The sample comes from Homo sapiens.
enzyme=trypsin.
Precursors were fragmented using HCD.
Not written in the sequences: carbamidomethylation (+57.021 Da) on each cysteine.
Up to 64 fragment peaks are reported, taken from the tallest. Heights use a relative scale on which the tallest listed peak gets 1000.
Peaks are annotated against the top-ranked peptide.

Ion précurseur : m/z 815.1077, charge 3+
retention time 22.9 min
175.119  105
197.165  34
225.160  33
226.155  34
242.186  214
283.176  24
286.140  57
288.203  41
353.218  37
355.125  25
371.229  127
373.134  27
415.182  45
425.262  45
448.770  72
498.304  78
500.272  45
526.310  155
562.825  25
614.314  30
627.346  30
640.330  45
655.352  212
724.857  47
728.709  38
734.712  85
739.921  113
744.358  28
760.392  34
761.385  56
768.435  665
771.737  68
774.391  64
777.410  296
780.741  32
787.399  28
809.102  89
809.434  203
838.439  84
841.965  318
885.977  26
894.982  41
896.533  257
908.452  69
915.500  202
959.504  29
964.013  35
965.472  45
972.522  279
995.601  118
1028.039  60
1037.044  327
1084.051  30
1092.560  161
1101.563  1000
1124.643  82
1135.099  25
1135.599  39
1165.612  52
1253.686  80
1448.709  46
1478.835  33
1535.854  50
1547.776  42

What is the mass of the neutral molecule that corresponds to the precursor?
The calculation (m/z − 1.00728) × 3 returns 2442.301 Da.

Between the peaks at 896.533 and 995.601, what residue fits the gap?
The distance between the peaks is 99.068, which fits the residue mass of valine (V), 99.068.

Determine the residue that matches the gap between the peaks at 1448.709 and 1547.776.
A residue mass of 99.068, that of valine (V), matches the observed gap of 99.067.

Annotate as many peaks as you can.
y18 2+: 1101.56
y6: 768.44
y17 2+: 1037.04
y14 2+: 841.97
y19 3+: 777.41
y16 2+: 972.52
y7: 896.53
b2: 242.19
y5: 655.35
precursor-NH3 3+: 809.43
y15 2+: 915.50
y18-H2O 2+: 1092.56
y4: 526.31
b3: 371.23
y8: 995.60
y12 2+: 739.92
y1: 175.12
precursor-H2O 3+: 809.10
y18 3+: 734.71
b14 2+: 838.44
y9: 1124.64
y10: 1253.69
y8 2+: 498.30
y7 2+: 448.77
b7: 908.45
b13 2+: 774.39
y17-H2O 2+: 1028.04
b6: 761.39
y19 2+: 1165.61
y13: 1535.85
b12 2+: 724.86
b12: 1448.71
y3: 425.26
b8: 965.47
b4: 500.27
b13: 1547.78
y2: 288.20
b15 2+: 894.98
b19 2+ isotope: 1135.60
b3-H2O: 353.22
y16-NH3 2+: 964.01
int. PK: 226.16
y12: 1478.84
b2-NH3: 225.16
b5: 614.31
y10 2+: 627.35
b16 2+: 959.50
b6-NH3: 744.36
int. EEN: 373.13
b15-H2O 2+: 885.98
b19 2+: 1135.10
int. EEN-H2O: 355.13
y9 2+: 562.83
int. GPK: 283.18

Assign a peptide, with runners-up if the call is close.
LKEENFFGPKEEVKLETHIR [99%]